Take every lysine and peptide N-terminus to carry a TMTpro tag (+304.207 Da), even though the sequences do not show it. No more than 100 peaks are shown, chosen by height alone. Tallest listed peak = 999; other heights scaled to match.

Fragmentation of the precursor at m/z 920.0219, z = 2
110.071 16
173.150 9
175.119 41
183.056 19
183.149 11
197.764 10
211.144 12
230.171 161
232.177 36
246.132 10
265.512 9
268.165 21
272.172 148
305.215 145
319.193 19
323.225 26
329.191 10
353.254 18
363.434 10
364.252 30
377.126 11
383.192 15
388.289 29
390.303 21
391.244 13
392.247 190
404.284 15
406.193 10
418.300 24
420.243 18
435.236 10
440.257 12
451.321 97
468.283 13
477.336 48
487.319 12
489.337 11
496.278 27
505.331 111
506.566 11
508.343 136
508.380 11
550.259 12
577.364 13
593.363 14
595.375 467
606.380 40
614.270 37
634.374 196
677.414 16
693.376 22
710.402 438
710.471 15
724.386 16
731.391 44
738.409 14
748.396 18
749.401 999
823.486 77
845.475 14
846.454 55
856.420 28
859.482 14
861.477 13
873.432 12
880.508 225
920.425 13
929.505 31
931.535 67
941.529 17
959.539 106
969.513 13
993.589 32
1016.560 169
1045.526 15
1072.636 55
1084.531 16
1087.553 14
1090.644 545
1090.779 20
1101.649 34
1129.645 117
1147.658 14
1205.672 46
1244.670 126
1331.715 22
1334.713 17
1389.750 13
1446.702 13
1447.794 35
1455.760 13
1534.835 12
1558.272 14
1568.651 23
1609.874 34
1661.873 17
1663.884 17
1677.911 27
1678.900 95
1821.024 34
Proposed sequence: SLEDPLGIN(+0.98)SGK (99%)
Theoretical neutral mass: 1838.0282 Da; Precursor mass error: +0.5 ppm; Intensity explained: 76%; Bond coverage: 11 of 11; Source protein: Integrin alpha-1 (Itga1, Q3V3R4); Residues: 1033-1044
Peak annotations: 183.149 int(PL-28), 211.144 int(PL), 268.165 int(PLG), 305.215 tag ion, 364.252 a1, 383.192 int(DPLG), 392.247 b1, 451.321 y1, 477.336 a2, 487.319 b2-18, 496.278 int(PLGIN(+0.98)), 505.331 b2, 508.343 y2, 577.364 y3-18, 595.375 y3, 606.380 a3, 634.374 b3, 693.376 y4-17, 710.402 y4, 731.391 b4-18, 749.401 b4, 823.486 y5, 846.454 b5, 880.508 y6, 941.529 b6-18, 959.539 b6, 993.589 y7, 1016.560 b7, 1072.636 y8-18, 1090.644 y8, 1101.649 a8, 1129.645 b8, 1205.672 y9, 1244.670 b9, 1331.715 b10, 1334.713 y10, 1447.794 y11

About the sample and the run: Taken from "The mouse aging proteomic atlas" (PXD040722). Sampled organism(s): Mus musculus. Protease for the digest: trypsin. Instrument used: Orbitrap Fusion Lumos.